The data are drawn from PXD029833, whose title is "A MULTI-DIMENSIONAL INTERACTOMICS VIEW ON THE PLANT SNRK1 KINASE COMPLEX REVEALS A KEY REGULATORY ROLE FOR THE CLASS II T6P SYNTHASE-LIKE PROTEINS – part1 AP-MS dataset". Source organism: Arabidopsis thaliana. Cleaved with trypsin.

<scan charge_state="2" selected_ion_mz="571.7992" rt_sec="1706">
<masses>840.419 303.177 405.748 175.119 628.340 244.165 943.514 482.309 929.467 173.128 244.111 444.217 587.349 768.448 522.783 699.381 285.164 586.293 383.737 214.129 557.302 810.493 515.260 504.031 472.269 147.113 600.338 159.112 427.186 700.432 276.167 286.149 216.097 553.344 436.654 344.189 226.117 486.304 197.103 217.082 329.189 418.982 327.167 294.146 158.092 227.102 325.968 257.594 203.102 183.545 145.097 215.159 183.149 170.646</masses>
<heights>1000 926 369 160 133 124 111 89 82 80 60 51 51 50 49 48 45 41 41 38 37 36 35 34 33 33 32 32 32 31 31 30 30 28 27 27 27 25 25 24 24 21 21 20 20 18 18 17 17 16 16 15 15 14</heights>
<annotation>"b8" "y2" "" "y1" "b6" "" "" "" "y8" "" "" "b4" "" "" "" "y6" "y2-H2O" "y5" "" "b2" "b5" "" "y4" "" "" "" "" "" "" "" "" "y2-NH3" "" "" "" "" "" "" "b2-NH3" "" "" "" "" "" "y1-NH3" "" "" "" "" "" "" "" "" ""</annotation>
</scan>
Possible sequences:
  GRTEIAPDQR | 0.99
PTMs: none; Formula: C46H79N17O17; Mass error: -0.1 ppm; Share of listed intensity explained: 61%; Bond coverage: 6 of 9; Observed mass: 1141.584 Da; Order not shown by the fragments: G1-R2, T3-E4, P7-D8